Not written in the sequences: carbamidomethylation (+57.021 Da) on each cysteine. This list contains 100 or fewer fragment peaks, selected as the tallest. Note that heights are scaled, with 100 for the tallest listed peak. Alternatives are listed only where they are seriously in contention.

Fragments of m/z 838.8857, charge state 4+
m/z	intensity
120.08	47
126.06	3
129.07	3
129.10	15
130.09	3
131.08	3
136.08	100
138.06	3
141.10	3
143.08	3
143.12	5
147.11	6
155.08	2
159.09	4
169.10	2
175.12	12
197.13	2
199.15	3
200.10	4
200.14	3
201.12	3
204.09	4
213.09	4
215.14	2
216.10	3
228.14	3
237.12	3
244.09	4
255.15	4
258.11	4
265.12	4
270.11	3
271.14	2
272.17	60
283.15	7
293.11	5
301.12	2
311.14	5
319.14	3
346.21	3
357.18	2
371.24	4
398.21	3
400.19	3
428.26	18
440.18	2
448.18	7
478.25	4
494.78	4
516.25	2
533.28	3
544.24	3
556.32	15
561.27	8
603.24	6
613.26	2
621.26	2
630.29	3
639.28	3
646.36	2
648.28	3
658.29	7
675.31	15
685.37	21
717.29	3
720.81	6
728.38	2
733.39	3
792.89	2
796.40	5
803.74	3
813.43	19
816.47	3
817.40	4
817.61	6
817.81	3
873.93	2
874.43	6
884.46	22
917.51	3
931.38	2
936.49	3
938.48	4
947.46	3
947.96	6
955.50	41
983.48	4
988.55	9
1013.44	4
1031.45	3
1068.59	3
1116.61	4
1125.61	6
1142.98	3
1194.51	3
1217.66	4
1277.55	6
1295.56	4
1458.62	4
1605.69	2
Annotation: [(175.12, "y1"), (272.17, "y2"), (371.24, "y3"), (428.26, "y4"), (556.32, "y5"), (685.37, "y6"), (813.43, "y7"), (884.46, "y8"), (955.50, "y9"), (478.25, "y9 2+"), (1068.59, "y10"), (1125.61, "y11"), (792.89, "y15 2+"), (874.43, "y16 2+"), (947.96, "y17 2+"), (319.14, "b3"), (448.18, "b4"), (561.27, "b5"), (675.31, "b6"), (1031.45, "b10"), (1194.51, "b11"), (1295.56, "b12"), (1458.62, "b13"), (1605.69, "b14"), (255.15, "y2-NH3"), (796.40, "y7-NH3"), (398.21, "y7-H2O 2+"), (938.48, "y9-NH3"), (544.24, "b5-NH3"), (658.29, "b6-NH3"), (1013.44, "b10-H2O"), (1277.55, "b12-H2O"), (533.28, "a5"), (143.08, "int. AA"), (197.13, "int. VP"), (200.10, "int. AQ"), (200.14, "int. IN-CO"), (213.09, "int. PD"), (216.10, "int. TN"), (228.14, "int. IN"), (237.12, "int. YT-CO"), (244.09, "int. NE"), (258.11, "int. QE"), (265.12, "int. YT"), (270.11, "int. PDG"), (271.14, "int. AAQ"), (283.15, "int. YF-CO"), (293.11, "int. YE"), (301.12, "int. GNE"), (311.14, "int. YF"), (357.18, "int. NEI"), (400.19, "int. NN[Deamidated]GI"), (440.18, "int. FYE"), (621.26, "int. PDGSYT"), (120.08, "immonium F"), (136.08, "immonium Y")]
Peptide: FGNEINPDGSYTYFYETNN[Deamidated]GIAAQEQGVPR
Estimated confidence: more likely than not, 75%
Could also be: FGNEINPDGSYTYFYETN[Deamidated]NGIAAQEQGVPR - less likely, 15%
Protein match: Larval cuticle protein LCP-22 (LCP22, O02388) | Organism: Bombyx mori

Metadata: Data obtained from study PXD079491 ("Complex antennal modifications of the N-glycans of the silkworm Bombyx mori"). The analysed material came from Bombyx mori. Recorded for this sample: extract: HILIC glycopeptide enrichment, trypsin in-solution digest. The enzyme used for digestion was trypsin. Mass spectrometer: Q Exactive HF. Fragmentation method: HCD.